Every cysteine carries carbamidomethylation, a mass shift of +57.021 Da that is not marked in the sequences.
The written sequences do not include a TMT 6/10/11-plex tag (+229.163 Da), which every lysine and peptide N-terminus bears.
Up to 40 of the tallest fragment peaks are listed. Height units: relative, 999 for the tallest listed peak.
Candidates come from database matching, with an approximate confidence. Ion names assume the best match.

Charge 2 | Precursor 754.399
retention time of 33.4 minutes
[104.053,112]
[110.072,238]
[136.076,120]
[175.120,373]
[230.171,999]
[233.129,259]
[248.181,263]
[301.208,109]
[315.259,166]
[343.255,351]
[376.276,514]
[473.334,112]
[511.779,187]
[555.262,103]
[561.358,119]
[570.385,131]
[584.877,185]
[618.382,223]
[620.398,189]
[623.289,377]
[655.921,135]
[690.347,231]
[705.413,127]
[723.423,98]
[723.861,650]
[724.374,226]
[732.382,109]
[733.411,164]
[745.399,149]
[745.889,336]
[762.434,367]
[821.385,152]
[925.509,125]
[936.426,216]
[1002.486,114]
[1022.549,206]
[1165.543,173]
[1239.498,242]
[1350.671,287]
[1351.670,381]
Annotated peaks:
175.120 → y1
1002.486 → y8
1165.543 → y9
343.255 → b1
555.262 → y4-17
315.259 → a1
745.399 → precursor-18(2+)
745.889 → precursor-17(2+)
136.076 → immonium Y
230.171 → cleaved tag
Candidate peptides:
- LYNQTSPWNR | 0.60
Precursor neutral mass: 1506.783 Da

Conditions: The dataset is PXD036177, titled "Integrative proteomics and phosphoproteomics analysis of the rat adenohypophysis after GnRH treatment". Origin (species): Rattus norvegicus. Recorded for this sample: material: adenohypophysis; multiplexed conditions: negative control and GnRH (gonadorelin) treated. Digest: trypsin. Instrument used: Q Exactive HF. Fragmentation used: HCD.